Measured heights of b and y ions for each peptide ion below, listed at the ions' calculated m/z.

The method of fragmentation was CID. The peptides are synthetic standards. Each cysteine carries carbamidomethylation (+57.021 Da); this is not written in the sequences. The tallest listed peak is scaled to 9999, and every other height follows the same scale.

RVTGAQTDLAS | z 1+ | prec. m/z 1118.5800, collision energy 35
picco 613.342: 100 <b6>
picco 714.389: 300 <b7>
picco 829.416: 9999 <b8>
picco 942.500: 500 <b9>
picco 1013.537: 1800 <b10>

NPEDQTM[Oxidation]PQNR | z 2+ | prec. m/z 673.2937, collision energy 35
picco 212.103: 200 <b2>
picco 289.162: 400 <y2>
picco 341.146: 300 <b3>
picco 417.220: 100 <y3>
picco 456.173: 900 <b4>
picco 514.273: 9999 <y4>
picco 567.746: 500 <y9 2+>
picco 584.231: 1000 <b5>
picco 616.272: 3401 <y10 2+>
picco 661.309: 1400 <y5>
picco 685.279: 400 <b6>
picco 762.356: 1300 <y6>
picco 832.314: 1999 <b7>
picco 890.415: 1000 <y7>
picco 1005.442: 1899 <y8>
picco 1057.426: 200 <b9>
picco 1134.484: 200 <y9>
picco 1171.468: 300 <b10>

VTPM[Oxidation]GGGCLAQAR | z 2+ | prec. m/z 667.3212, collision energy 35
picco 445.212: 100 <b4>
picco 567.263: 9999 <y11 2+>
picco 617.787: 100 <y12 2+>
picco 889.391: 200 <b9>
picco 1133.519: 200 <y11>